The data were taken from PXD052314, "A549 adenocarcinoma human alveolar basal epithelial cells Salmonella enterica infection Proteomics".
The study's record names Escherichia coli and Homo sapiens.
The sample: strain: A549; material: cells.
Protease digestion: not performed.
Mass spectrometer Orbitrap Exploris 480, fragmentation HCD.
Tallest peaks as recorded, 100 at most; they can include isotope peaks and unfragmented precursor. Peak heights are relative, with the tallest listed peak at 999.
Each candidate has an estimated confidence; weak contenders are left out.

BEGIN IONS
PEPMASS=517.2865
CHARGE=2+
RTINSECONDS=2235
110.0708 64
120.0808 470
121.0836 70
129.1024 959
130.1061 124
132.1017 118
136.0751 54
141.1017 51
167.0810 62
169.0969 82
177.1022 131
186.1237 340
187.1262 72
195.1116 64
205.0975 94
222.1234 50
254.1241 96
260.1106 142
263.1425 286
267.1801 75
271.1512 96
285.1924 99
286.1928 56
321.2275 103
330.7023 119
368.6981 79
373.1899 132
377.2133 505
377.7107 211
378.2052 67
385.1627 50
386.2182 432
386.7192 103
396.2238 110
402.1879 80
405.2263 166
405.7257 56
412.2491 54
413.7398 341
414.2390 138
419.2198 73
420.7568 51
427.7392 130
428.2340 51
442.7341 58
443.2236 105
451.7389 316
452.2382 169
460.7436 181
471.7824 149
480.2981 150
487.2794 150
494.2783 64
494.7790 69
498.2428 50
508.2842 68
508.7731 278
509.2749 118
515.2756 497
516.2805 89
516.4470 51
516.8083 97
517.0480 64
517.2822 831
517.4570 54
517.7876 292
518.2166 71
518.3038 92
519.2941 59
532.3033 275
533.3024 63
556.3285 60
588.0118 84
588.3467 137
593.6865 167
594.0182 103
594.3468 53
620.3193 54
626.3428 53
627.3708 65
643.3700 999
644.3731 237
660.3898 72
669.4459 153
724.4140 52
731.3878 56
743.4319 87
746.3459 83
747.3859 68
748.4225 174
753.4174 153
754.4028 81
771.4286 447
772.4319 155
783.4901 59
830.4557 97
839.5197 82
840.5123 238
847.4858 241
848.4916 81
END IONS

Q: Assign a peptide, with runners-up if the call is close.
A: NRMLKQML
Estimated confidence: 0.99

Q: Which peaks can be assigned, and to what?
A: 132.1017 [y1], 254.1241 [b2-NH3], 263.1425 [y2], 271.1512 [b2], 373.1899 [y3-H2O], 377.2133 [b6-H2O++], 385.1627 [b3-NH3], 386.2182 [b6++], 386.7192 [b6++ 13C], 402.1879 [b3], 442.7341 [b7-H2O++], 443.2236 [b7-NH3++], 451.7389 [b7++], 452.2382 [b7++ 13C], 487.2794 [a4], 508.2842 [precursor-H2O++], 508.7731 [precursor-NH3++], 509.2749 [precursor-NH3++ 13C], 515.2756 [b4], 516.2805 [b4 13C], 517.2822 [precursor++], 517.7876 [precursor++ 13C], 519.2941 [y4], 626.3428 [b5-NH3], 643.3700 [b5], 644.3731 [b5 13C], 743.4319 [a6], 753.4174 [b6-H2O], 754.4028 [b6-NH3], 771.4286 [b6], 772.4319 [b6 13C]

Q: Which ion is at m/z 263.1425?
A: At m/z 263.1425: y2, corresponding to the last 2 residues (ML), charge 1+.

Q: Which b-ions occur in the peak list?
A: b2, b3, b4, b5, b6 and b7.

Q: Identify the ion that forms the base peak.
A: m/z 643.3700 corresponds to b5, i.e. the first 5 residues (NRMLK), charge 1+.

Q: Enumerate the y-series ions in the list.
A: y1, y2 and y4.